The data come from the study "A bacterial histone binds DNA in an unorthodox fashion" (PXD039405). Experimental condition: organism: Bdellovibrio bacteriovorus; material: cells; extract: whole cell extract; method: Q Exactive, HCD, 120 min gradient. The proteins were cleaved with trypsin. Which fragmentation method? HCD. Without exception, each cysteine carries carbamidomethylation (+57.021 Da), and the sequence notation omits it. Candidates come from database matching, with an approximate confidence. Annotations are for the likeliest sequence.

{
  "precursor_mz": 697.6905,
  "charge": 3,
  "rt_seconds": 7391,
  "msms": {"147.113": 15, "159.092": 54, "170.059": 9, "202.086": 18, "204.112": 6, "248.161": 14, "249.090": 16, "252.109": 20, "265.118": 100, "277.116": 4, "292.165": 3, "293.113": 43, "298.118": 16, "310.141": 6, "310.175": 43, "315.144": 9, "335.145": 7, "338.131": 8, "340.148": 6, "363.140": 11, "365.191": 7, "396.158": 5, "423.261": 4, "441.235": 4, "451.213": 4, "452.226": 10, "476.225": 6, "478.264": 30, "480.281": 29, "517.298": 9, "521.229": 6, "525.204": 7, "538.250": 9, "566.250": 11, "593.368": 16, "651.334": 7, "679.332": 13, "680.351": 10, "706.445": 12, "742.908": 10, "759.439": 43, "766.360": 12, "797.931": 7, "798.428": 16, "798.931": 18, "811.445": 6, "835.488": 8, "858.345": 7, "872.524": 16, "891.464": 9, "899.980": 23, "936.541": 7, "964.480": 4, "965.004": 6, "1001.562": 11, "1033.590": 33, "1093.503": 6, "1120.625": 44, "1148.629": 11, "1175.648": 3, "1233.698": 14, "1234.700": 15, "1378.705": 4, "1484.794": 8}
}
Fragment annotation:
* 147.113 = y1
* 159.092 = imm. W
* 252.109 = internal GGH
* 265.118 = a2
* 292.165 = y2-H2O
* 293.113 = b2
* 310.175 = y2
* 315.144 = internal WQ
* 365.191 = internal GGHI
* 423.261 = y3
* 441.235 = internal PTEL
* 480.281 = y4
* 517.298 = y9++
* 521.229 = b9-NH3++
* 593.368 = y5
* 706.445 = y6
* 742.908 = y14++
* 797.931 = y15-H2O++
* 798.428 = y15-NH3++
* 798.931 = y15-NH3++ isotope
* 835.488 = y7
* 858.345 = b7
* 891.464 = y16-NH3++
* 899.980 = y16++
* 936.541 = y8
* 1033.590 = y9
* 1120.625 = y10
* 1233.698 = y11
* 1234.700 = y11 isotope
* 1484.794 = y14
Match: YEWQGGHISPTELLGIYK
Confidence: very high, 99%
Lower-ranked matches: nothing close
PTMs: none
Monoisotopic mass: 2090.0473 Da
Precursor mass error: +1.1 ppm
Bonds covered: 13 of 17
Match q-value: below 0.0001
Protein match: Enolase (eno, Q6MPQ2)
Precursor neutral mass: 2090.050 Da
Order not fixed by the main ion series: Y1-E2, W3-Q4, G5-H7